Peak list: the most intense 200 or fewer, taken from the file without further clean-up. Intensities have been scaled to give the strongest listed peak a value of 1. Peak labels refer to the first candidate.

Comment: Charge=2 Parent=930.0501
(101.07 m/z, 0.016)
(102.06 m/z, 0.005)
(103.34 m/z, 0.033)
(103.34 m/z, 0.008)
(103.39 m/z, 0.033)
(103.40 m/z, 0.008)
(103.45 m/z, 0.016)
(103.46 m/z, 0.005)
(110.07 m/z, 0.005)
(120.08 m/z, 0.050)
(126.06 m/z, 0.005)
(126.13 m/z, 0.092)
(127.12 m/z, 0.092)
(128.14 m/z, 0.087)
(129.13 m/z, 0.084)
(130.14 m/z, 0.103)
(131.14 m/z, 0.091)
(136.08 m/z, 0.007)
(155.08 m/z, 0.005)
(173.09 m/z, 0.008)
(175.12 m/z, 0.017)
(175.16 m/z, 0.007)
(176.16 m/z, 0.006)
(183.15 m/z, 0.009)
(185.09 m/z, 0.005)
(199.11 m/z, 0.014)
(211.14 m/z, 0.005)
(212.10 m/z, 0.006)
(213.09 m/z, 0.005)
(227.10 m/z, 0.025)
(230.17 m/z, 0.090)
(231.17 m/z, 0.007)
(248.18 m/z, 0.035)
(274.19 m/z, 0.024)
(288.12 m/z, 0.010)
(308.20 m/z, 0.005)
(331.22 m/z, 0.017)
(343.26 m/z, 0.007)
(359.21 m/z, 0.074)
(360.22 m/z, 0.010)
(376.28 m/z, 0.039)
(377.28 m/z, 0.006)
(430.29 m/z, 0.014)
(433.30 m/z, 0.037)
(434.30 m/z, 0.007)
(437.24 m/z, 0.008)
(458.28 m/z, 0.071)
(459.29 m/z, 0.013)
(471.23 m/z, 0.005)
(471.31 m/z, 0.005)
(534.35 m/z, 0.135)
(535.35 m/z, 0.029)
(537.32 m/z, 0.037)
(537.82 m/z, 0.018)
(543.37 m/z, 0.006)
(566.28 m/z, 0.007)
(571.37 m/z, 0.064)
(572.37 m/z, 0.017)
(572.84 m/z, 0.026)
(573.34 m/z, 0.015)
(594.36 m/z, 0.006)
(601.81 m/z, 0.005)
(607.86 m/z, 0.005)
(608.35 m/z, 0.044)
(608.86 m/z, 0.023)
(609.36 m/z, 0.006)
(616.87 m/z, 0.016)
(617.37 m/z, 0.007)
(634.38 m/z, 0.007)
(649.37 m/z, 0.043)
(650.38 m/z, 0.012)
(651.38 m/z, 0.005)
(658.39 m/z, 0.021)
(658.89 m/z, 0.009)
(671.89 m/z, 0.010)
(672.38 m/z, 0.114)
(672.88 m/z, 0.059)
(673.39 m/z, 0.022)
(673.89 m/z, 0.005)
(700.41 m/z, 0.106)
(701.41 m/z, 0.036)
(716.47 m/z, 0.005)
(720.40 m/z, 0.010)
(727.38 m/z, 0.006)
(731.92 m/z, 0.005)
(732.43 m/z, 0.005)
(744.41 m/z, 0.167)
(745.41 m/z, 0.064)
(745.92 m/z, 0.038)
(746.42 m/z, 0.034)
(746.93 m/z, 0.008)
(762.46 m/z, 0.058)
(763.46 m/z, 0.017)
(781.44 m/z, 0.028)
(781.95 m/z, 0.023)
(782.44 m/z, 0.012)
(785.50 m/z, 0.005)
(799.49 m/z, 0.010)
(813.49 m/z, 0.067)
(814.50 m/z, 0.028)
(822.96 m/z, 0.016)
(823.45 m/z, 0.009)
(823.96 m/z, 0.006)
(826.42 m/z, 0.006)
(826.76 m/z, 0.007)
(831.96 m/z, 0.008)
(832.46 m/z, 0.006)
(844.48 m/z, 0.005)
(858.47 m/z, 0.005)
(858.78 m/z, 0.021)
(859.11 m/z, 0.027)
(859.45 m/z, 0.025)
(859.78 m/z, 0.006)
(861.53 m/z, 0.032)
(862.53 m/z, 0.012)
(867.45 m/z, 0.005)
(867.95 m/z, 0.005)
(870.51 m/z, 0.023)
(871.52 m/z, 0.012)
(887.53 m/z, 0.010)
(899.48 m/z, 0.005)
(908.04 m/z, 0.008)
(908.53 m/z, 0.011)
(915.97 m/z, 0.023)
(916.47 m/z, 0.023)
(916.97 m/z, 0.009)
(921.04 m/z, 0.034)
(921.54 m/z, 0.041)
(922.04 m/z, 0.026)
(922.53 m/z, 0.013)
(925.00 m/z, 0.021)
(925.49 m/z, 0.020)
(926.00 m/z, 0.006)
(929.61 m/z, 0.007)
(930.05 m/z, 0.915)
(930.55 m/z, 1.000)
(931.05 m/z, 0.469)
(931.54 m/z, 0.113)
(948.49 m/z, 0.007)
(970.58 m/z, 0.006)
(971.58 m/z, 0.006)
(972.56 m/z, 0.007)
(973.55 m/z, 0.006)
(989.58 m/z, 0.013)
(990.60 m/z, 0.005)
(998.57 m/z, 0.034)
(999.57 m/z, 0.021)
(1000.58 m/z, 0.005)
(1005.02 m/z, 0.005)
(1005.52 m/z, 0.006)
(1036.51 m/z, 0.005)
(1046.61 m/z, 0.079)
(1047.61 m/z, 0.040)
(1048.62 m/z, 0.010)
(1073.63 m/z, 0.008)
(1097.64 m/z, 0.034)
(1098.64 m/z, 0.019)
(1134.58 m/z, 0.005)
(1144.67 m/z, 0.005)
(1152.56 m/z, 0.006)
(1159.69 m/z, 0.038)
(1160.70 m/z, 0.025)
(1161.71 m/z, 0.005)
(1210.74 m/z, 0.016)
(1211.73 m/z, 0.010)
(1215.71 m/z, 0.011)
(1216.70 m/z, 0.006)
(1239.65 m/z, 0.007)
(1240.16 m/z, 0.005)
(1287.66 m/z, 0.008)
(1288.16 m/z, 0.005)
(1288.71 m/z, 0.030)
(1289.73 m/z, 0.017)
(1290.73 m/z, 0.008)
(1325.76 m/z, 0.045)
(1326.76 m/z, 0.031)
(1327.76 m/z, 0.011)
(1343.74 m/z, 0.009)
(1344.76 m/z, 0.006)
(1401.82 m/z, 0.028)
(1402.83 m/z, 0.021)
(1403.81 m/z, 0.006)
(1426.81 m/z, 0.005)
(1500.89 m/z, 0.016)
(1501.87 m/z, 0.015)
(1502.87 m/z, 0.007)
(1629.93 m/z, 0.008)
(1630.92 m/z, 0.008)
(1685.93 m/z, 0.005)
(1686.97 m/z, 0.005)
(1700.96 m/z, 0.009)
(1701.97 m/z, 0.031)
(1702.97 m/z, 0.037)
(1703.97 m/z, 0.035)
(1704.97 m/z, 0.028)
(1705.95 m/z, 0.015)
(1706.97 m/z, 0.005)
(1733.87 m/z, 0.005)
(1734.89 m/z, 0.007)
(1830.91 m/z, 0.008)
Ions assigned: 376.28 -> y1 +K[+229.1629], 433.30 -> y2 +G, 534.35 -> y3 +T, 649.37 -> y4 +D, 762.46 -> y5 +L, 861.53 -> y6 +V, 989.58 -> y7 +Q, 1046.61 -> y8 +G, 1159.69 -> y9 +L, 1401.82 -> y11 +LE, 1500.89 -> y12 +V, 359.21 -> b1 +[+229.1629]-E, 458.28 -> b2 +V, 571.37 -> b3 +L, 700.41 -> b4 +E, 813.49 -> b5 +L, 870.51 -> b6 +G, 998.57 -> b7 +Q, 1097.64 -> b8 +V, 1325.76 -> b10 +LD, 1426.81 -> b11 +T, 972.56 -> y7-NH3, 331.22 -> a1, 430.29 -> a2, 543.37 -> a3, 785.50 -> a5, 970.58 -> a7, 921.04 -> precursor-H2O++, 930.05 -> precursor++, 101.07 -> imm. Q, 102.06 -> imm. E, 230.17 -> tag ion, 126.13 -> reporter, 127.12 -> reporter, 128.14 -> reporter, 129.13 -> reporter, 130.14 -> reporter, 131.14 -> reporter, 231.17 -> tag ion isotope, 360.22 -> b1 isotope, 377.28 -> y1 isotope, 434.30 -> y2 isotope, 459.29 -> b2 isotope, 535.35 -> y3 isotope, 572.37 -> b3 isotope, 701.41 -> b4 isotope, 763.46 -> y5 isotope, 814.50 -> b5 isotope, 862.53 -> y6 isotope, 871.52 -> b6 isotope, 921.54 -> precursor-H2O++ isotope, 922.04 -> precursor-H2O++ 2nd isotope, 922.53 -> precursor-H2O++ 3rd isotope, 930.55 -> precursor++ isotope, 931.05 -> precursor++ 2nd isotope, 931.54 -> precursor++ 3rd isotope, 971.58 -> a7 isotope, 999.57 -> b7 isotope, 1000.58 -> b7 2nd isotope, 1047.61 -> y8 isotope, 1048.62 -> y8 2nd isotope, 1098.64 -> b8 isotope, 1160.70 -> y9 isotope, 1161.71 -> y9 2nd isotope, 1326.76 -> b10 isotope, 1327.76 -> b10 2nd isotope, 1402.83 -> y11 isotope
Best hit: [+229.1629]-EVLELGQVLDTGK[+229.1629]
Confidence: near certain
Mods: a TMT 6/10/11-plex tag on the N-terminus and a TMT 6/10/11-plex tag on K13; Formula: C77[13C]8H145N17[15N]2O26; Intensity explained: 70%; Bonds covered: 12 of 12; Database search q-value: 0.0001; From protein: Canopy 4 homolog (Zebrafish) (Cnpy4, B1WC84); Position in protein: 66-78; Protein's organism: Rattus norvegicus; Observed mass: 1858.086 Da

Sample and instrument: Organism: Rattus norvegicus. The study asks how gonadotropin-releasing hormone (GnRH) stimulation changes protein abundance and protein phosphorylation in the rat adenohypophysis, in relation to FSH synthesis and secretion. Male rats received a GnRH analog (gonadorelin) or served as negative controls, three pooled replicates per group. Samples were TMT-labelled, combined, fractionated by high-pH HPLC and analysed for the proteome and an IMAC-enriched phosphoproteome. The sample: material: adenohypophysis; multiplexed conditions: negative control and GnRH (gonadorelin) treated. The protease used was trypsin. Instrument: Q Exactive HF (fragmentation by HCD).